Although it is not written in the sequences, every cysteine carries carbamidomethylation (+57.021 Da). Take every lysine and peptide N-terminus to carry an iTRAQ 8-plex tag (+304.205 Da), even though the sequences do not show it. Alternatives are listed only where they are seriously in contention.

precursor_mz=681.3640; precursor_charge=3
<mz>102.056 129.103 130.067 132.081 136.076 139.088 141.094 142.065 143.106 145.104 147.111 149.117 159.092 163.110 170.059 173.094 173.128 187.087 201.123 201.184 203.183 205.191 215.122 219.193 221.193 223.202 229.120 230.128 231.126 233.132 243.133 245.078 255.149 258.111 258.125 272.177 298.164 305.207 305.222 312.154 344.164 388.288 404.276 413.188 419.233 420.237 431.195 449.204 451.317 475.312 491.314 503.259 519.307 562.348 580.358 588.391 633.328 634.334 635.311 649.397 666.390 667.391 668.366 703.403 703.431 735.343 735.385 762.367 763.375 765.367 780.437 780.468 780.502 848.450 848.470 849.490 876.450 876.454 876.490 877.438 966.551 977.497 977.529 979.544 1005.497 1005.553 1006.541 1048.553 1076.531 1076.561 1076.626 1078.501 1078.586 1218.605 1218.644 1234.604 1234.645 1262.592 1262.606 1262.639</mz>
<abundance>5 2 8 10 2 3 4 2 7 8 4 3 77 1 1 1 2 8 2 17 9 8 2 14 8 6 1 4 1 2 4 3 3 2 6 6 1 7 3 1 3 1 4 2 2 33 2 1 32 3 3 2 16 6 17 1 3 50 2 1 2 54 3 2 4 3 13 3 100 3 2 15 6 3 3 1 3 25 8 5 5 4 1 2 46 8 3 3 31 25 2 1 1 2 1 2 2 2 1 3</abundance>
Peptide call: DVDEIEAWISEK
Assignment confidence: confident
Modifications: only the fixed ones; Chemical formula: C77[13C]14H144N20[15N]2O30; Monoisotopic mass: 2041.0829 Da; Precursor error: -6.2 ppm; Matched intensity: 62%; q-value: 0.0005; Protein match: Spectrin alpha, non-erythrocytic 1 (SPTAN1, A0ABI8AFI9); Taxon: Felis catus; Observed mass: 2041.070 Da
Assignments: y1 (451.317), y2 (580.358), y3 (667.391), y4 (780.468), y5 (966.551), b1 (420.237), b2 (519.307), b3 (634.334), b4 (763.375), b5 (876.454), b6 (1005.497), b7 (1076.531), b8 (1262.606), y2-H2O (562.348), a2 (491.314), int. IS-CO (173.128), int. IS (201.123), int. EI (243.133), int. DE (245.078), imm(E) (102.056), imm(W) (159.092)

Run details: The sample was taken from Felis catus. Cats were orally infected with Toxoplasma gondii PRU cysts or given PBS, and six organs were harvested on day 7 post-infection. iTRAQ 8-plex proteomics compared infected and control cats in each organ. Conditions of this sample: time: 7 days post-infection. Digestion protease: trypsin. The spectra were recorded on TripleTOF 5600.